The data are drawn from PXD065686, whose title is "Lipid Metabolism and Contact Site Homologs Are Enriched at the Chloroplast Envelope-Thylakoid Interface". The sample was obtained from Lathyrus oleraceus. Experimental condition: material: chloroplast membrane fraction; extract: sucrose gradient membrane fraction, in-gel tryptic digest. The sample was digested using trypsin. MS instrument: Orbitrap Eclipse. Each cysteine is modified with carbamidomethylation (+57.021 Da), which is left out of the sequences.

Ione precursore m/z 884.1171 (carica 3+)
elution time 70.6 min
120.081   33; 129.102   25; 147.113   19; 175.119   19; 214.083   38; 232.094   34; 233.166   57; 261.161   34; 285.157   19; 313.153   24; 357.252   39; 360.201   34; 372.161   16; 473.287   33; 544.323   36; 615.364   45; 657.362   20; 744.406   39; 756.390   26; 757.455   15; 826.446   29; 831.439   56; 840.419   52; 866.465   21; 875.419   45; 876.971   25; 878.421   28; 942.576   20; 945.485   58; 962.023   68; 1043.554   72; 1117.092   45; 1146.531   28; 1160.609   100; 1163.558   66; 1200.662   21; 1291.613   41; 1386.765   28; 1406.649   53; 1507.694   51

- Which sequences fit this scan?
    SGSVSFYGLTHQSVEEGKLESAPIK - confident, 99%

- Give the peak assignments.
  immonium F 120.081, y1 147.113, b3-H2O 214.083, b3 232.094, b4-H2O 313.153, y3 357.252, y7 757.455, y15^2 826.446, y16^2 876.971, y9 942.576, y18^2 962.023, y19^2 1043.554, y20^2 1117.092, y21^2 1160.609, y11 1200.662, y13 1386.765

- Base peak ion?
  The ion y21^2 accounts for m/z 1160.609: the last 21 residues (SFYGLTHQSVEEGKLESAPIK), charge 2+.

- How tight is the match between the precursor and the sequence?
  The m/z should be 884.1168 in theory, so the error is +0.3 ppm.

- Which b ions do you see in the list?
  b3.